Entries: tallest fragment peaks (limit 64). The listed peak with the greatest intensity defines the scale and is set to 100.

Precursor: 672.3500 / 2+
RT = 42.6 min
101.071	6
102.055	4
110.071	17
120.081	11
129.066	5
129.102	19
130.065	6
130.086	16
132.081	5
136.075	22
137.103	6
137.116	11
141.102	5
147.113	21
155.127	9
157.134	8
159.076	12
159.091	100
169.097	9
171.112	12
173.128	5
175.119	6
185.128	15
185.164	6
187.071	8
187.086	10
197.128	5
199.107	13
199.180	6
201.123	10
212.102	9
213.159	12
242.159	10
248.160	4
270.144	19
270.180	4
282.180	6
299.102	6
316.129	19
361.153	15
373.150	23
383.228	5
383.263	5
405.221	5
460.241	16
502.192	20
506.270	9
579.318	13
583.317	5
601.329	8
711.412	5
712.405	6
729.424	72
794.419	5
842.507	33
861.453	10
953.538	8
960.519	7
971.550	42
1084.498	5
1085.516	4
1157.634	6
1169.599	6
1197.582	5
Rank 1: DAWEIPRESIK
P(correct): 50%
Runners-up: DAWEIPRESLK (50%)
Leucine and isoleucine cannot be told apart here.
Neutral mass: 1342.685 Da
Peak identities for the leading candidate: 147.11 [y1], 729.42 [y6], 842.51 [y7], 971.55 [y8], 1157.63 [y9], 579.32 [y9++], 187.07 [b2], 373.15 [b3], 502.19 [b4], 1084.50 [b9], 1197.58 [b10], 129.10 [y1-H2O], 130.09 [y1-NH3], 711.41 [y6-H2O], 953.54 [y8-H2O], 159.08 [a2], 1169.60 [a10], 173.13 [int. SI-CO], 201.12 [int. SI], 316.13 [int. WE], 583.32 [int. PRESI], 102.06 [Imm-E], 159.09 [Imm-W]

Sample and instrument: The sample is from Homo sapiens. Sample details: strain: HEK293; material: cells; extract: total proteome; method: SILAC labelling; fraction: 04. Digest: trypsin. Spectra were acquired by HCD fragmentation.